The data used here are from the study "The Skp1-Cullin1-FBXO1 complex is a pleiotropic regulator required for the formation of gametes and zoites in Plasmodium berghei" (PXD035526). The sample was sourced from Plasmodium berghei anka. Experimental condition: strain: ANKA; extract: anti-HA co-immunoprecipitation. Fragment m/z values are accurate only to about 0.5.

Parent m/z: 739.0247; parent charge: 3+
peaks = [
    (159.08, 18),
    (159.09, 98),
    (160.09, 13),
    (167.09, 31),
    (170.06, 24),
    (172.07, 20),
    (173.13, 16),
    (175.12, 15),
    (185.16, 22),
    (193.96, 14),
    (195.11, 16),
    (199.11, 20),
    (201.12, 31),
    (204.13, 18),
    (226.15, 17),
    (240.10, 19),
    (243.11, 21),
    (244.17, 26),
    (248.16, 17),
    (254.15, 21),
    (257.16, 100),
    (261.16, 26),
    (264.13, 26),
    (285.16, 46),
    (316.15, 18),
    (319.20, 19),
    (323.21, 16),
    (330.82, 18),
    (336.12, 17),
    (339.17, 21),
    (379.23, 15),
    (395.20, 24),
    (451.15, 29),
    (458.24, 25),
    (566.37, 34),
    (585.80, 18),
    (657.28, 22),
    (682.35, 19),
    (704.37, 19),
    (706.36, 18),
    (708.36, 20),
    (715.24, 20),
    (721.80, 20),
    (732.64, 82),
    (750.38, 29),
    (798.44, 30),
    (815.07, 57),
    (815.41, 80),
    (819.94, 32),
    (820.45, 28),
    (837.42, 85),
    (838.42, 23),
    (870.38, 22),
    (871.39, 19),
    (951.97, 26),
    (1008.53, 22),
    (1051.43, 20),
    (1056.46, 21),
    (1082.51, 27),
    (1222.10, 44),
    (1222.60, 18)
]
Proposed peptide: none found